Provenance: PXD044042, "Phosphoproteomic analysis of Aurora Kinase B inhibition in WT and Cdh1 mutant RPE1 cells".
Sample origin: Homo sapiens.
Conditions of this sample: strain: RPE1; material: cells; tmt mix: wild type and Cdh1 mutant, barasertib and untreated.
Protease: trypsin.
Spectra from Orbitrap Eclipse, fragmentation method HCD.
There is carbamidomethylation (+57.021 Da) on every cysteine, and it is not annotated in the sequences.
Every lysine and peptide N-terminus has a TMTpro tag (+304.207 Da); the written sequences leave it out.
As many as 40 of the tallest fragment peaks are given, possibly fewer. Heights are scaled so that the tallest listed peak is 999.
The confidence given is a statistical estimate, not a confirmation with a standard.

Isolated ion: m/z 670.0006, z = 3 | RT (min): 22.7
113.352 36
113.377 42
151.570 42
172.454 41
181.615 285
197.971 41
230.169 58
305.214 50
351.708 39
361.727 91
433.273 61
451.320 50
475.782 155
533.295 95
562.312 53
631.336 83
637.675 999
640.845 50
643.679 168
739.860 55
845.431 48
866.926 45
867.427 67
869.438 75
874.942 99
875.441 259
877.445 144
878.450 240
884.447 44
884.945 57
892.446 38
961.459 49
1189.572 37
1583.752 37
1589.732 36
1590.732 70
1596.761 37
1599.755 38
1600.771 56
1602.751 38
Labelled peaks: y1+ (451.320) | y3++ (361.727) | y5++ (475.782) | y6++ (533.295) | b1+ (433.273) | b2+ (562.312) | b3-H3PO4+ (631.336) | b5-H3PO4+ (845.431) | intact tag (305.214)
Interpretation: QES[Phospho]VDDLDRDK
Match probability: 0.99
Other possibilities: none close
Chemical formula: C68[13C]14H137N18[15N]4O33P | Theoretical neutral mass: 2006.9807 Da | Mass error: -0.4 ppm | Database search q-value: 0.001 | Source protein: Microtubule-associated serine/threonine-protein kinase 4 (MAST4, O15021) | Order taken from the database: S3-D5, L7-D8, R9-D10